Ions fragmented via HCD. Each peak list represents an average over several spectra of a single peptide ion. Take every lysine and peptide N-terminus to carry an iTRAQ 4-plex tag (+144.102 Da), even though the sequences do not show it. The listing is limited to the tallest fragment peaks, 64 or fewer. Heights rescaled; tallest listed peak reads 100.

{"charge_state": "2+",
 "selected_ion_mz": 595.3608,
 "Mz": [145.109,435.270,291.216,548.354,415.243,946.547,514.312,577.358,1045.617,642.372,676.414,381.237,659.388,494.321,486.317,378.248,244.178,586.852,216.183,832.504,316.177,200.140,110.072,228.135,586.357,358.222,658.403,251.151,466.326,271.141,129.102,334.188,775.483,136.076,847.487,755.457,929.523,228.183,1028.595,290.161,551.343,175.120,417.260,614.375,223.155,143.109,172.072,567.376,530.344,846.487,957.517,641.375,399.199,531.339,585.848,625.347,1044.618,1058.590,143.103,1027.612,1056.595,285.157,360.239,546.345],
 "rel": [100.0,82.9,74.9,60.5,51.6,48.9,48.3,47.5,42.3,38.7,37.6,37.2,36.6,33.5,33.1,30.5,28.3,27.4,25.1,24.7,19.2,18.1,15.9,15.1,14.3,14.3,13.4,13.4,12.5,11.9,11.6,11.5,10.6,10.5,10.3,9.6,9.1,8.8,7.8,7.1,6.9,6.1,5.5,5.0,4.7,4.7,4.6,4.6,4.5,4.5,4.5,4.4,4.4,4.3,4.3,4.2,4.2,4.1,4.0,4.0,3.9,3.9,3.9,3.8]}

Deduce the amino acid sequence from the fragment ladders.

Precursor neutral mass is 1188.707 Da (m/z 595.3608, charge state 2+).

y series, C-terminal residue first, counted from water plus a proton (19.018):
y1 291.216: +272.198 = K(+144.10)
y2 378.248: +87.032 = S
y3 435.270: +57.022 = G
y4 548.354: +113.084 = L/I
y5 676.414: +128.060 = Q
y6 775.483: +99.069 = V
y7 832.504: +57.021 = G
y8 946.547: +114.043 = N
Whole peptide (MH+) minus the last y ion: 243.17 = V with the terminal +144.10

Reading the b ions from the N-terminus, with a proton (1.007) as the start:
b1 244.178: +243.171 = V with the terminal +144.10
b2 358.222: +114.044 = N
b3 415.243: +57.021 = G
b4 514.312: +99.069 = V
b5 642.372: +128.060 = Q
b6 755.457: +113.085 = L/I
The gap from the last b ion to the whole peptide (MH+, less water) is 416.25, which corresponds to an unread stretch

The assignment is VNGVQLGSK, and calculation gives its mass as 1188.707 Da. The mass differences alone cannot distinguish L from I.

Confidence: high, 99%
Peak identities: 145.109 -> tag ion, 172.072 -> internal-NG, 200.140 -> internal-VQ-28, 216.183 -> a1, 228.135 -> internal-VQ, 244.178 -> b1, 271.141 -> internal-NGV, 285.157 -> internal-GVQ, 291.216 -> y1, 358.222 -> b2, 360.239 -> y2-18, 378.248 -> y2, 399.199 -> internal-NGVQ, 415.243 -> b3, 417.260 -> y3-18, 435.270 -> y3, 486.317 -> a4, 514.312 -> b4, 530.344 -> y4-18, 548.354 -> y4, 586.357 -> precursor-18(2+), 586.852 -> precursor-17(2+), 614.375 -> a5, 625.347 -> b5-17, 642.372 -> b5, 658.403 -> y5-18, 659.388 -> y5-17, 676.414 -> y5, 755.457 -> b6, 775.483 -> y6, 832.504 -> y7, 929.523 -> y8-17, 946.547 -> y8